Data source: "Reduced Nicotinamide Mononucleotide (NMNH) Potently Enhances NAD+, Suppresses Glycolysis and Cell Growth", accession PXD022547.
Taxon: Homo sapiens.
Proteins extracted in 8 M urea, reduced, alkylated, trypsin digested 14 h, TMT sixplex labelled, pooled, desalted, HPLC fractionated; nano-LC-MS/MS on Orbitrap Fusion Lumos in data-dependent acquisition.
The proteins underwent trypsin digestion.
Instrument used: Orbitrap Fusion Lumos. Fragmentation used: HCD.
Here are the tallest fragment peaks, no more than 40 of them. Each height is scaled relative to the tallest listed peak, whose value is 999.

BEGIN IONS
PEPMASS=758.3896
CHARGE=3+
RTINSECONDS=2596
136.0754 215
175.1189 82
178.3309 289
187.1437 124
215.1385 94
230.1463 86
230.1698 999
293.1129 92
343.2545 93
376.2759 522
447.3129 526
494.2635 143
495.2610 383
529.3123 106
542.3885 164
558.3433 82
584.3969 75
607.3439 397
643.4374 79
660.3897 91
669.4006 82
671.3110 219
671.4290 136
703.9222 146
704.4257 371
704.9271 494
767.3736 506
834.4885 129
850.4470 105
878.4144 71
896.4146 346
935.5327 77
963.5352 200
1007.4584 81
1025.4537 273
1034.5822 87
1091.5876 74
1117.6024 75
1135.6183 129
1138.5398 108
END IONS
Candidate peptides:
1. LAK[TMT6plex]EYEATLEEC[Carbamidomethyl]C[Carbamidomethyl]AK[TMT6plex] [99%]
Mods: a TMT 6/10/11-plex tag on K3, carbamidomethylation on C12, carbamidomethylation on C13 and a TMT 6/10/11-plex tag on K15
Chemical formula: C92[13C]8H163N21[15N]2O32S2
Cleavages seen: 11 of 14
From protein: Albumin (ALB, P02769)
Organism: Bos taurus
Ion assignments: y1 376.2759; y2 447.3129; y3 607.3439; y4 767.3736; y5 896.4146; y6 1025.4537; y7 1138.5398; b3 542.3885; b4 671.4290; b5 834.4885; b6 963.5352; b8 1135.6183; y5-H2O 878.4144; b8-H2O 1117.6024; a4 643.4374; internal TL-CO 187.1437; internal TL 215.1385; internal EY 293.1129; internal AK[TMT6plex]E 558.3433; Imm-Y 136.0754; tag ion 230.1698